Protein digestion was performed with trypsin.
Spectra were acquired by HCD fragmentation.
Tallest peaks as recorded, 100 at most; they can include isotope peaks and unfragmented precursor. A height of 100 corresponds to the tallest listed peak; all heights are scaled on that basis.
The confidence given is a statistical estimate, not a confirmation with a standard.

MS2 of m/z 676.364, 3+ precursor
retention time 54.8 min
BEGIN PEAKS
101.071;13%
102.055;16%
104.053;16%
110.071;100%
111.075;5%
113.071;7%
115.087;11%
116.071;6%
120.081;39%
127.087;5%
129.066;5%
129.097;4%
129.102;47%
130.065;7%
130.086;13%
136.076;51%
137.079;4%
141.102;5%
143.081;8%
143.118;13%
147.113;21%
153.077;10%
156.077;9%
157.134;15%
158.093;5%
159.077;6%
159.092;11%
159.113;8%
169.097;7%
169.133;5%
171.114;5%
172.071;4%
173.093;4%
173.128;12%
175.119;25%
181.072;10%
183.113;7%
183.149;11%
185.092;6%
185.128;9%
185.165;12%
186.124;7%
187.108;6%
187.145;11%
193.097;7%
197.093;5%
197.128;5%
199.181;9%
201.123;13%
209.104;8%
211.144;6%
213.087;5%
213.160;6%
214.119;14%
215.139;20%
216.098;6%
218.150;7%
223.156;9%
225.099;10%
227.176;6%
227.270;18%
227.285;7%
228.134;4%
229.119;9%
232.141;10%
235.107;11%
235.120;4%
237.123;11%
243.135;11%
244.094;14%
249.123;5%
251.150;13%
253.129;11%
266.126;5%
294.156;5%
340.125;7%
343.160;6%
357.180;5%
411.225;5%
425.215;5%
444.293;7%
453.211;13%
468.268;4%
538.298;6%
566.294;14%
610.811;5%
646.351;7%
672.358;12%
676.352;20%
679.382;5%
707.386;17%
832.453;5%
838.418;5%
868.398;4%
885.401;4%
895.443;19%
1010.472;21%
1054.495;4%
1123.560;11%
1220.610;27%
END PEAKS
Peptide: HSDIILKPLDGMGGASIFR (99%)
Formula: C90H147N25O26S; Monoisotopic mass: 2026.0670 Da; Bond coverage: 12 of 18; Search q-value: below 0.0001; Observed mass: 2026.070 Da; Residues the ladder does not order: H1-S2, G13-F18
Peak labels: 104.053 imm M, 110.071 imm H, 111.075 imm H isotope, 120.081 imm F, 158.093 y1-NH3, 175.119 y1, 216.098 int. GAS, 225.099 b2, 340.125 b3, 425.215 a4, 453.211 b4, 538.298 a5, 566.294 b5, 610.811 y12++, 679.382 b6, 707.386 y7, 838.418 y8, 895.443 y9, 1010.472 y10, 1123.560 y11, 1220.610 y12